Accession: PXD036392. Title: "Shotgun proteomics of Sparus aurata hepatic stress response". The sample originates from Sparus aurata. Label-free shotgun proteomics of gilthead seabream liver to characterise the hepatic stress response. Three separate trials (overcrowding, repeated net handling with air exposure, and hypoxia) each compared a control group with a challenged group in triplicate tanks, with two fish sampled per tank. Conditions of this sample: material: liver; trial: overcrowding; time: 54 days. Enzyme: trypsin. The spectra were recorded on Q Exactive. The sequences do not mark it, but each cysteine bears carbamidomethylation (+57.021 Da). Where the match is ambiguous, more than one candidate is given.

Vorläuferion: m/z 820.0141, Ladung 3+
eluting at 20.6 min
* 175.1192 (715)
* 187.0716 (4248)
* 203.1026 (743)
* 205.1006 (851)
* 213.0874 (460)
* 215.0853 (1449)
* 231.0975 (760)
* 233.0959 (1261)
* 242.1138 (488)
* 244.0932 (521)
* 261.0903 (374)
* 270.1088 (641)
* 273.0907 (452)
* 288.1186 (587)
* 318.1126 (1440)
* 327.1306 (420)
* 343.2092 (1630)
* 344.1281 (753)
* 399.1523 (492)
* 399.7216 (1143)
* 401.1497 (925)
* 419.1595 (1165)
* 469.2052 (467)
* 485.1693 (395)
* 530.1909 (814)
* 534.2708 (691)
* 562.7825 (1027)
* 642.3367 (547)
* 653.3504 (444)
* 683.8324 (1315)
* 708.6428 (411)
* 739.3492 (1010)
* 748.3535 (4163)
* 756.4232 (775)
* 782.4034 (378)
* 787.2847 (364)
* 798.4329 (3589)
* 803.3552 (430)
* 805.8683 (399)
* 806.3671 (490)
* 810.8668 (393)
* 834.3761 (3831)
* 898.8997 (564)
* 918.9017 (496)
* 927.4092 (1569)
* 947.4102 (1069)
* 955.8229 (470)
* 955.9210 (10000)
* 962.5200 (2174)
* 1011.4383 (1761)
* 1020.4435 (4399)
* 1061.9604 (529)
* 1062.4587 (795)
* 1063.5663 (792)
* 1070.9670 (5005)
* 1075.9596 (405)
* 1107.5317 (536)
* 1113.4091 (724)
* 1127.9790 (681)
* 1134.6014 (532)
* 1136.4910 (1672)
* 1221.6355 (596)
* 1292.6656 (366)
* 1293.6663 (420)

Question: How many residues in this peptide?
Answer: Its length is 24 residues.

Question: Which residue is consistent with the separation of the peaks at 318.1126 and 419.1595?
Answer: The separation is 101.0469, consistent with threonine (T) at residue mass 101.0477.

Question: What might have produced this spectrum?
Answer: GEMTEGGEGDENQGGPDQGNRPAR [0.99]

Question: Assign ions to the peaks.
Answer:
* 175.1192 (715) y1
* 187.0716 (4248) b2
* 203.1026 (743) int TE-CO
* 205.1006 (851) int MT-CO
* 213.0874 (460) int PD
* 215.0853 (1449) int MT-H2O
* 231.0975 (760) int TE
* 233.0959 (1261) int MT
* 242.1138 (488) ?
* 244.0932 (521) int EN
* 261.0903 (374) int EM
* 270.1088 (641) int GPD
* 273.0907 (452) ?
* 288.1186 (587) int TEG
* 318.1126 (1440) b3
* 327.1306 (420) int GGPD
* 343.2092 (1630) y3
* 344.1281 (753) ?
* 399.1523 (492) ?
* 399.7216 (1143) y7++
* 401.1497 (925) b4-H2O
* 419.1595 (1165) b4
* 469.2052 (467) ?
* 485.1693 (395) ?
* 530.1909 (814) b5-H2O
* 534.2708 (691) y10++
* 562.7825 (1027) y11++
* 642.3367 (547) ?
* 653.3504 (444) y6-NH3
* 683.8324 (1315) y13++
* 708.6428 (411) ?
* 739.3492 (1010) y14-H2O++
* 748.3535 (4163) y14++
* 756.4232 (775) ?
* 782.4034 (378) ?
* 787.2847 (364) ?
* 798.4329 (3589) y7
* 803.3552 (430) ?
* 805.8683 (399) y15++
* 806.3671 (490) y15++ isotope
* 810.8668 (393) ?
* 834.3761 (3831) y16++
* 898.8997 (564) y17++
* 918.9017 (496) y18-NH3++
* 927.4092 (1569) y18++
* 947.4102 (1069) y19-NH3++
* 955.8229 (470) ?
* 955.9210 (10000) y19++
* 962.5200 (2174) ?
* 1011.4383 (1761) y20-H2O++
* 1020.4435 (4399) y20++
* 1061.9604 (529) y21-H2O++
* 1062.4587 (795) y21-NH3++
* 1063.5663 (792) ?
* 1070.9670 (5005) y21++
* 1075.9596 (405) ?
* 1107.5317 (536) y11-NH3
* 1113.4091 (724) ?
* 1127.9790 (681) y22-NH3++
* 1134.6014 (532) ?
* 1136.4910 (1672) y22++
* 1221.6355 (596) ?
* 1292.6656 (366) ?
* 1293.6663 (420) ?